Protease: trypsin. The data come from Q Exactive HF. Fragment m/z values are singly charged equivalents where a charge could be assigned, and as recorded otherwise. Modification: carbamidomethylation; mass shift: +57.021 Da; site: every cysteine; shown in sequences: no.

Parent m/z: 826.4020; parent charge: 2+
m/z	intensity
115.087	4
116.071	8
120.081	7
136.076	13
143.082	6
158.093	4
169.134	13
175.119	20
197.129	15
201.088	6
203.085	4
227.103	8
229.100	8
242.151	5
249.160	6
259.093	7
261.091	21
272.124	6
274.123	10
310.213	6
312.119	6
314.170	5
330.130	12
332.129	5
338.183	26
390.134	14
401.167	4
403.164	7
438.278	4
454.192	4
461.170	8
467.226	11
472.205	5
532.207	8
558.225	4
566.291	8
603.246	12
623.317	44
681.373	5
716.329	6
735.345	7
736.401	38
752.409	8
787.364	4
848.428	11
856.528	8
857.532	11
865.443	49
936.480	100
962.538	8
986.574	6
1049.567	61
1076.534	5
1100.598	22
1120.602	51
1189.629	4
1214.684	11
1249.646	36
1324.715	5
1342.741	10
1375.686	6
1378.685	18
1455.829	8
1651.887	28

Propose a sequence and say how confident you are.
AAMEEALAELGVEYR
Probability correct: 99%
Could also be: none close

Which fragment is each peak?
y1 +R: 175.119
y2 +Y: 338.183
y3 +E: 467.226
y4 +V: 566.291
y5 +G: 623.317
y6 +L: 736.401
y7 +E: 865.443
y8 +A: 936.480
y9 +L: 1049.567
y10 +A: 1120.602
y11 +E: 1249.646
y12 +E: 1378.685
b2 +AA: 143.082
b3 +M: 274.123
b4 +E: 403.164
b5 +E: 532.207
b6 +A: 603.246
b7 +L: 716.329
b8 +A: 787.364
y1-NH3: 158.093
a2: 115.087
internal-EA: 201.088
internal-AM: 203.085
internal-EE: 259.093
internal-ME: 261.091
internal-EEA-H2O: 312.119
internal-EAL: 314.170
internal-EEA: 330.130
internal-AME: 332.129
internal-MEE: 390.134
internal-AMEE: 461.170
Imm-Y: 136.076

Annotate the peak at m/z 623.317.
Ion y5 is the peak at m/z 623.317: the last 5 residues (GVEYR), charge 1+.

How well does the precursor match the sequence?
Using the theoretical m/z of 826.4034, one obtains an error of -1.7 ppm.

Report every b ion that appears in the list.
b2, b3, b4, b5, b6, b7 and b8.

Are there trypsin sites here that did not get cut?
Missed cleavages: none.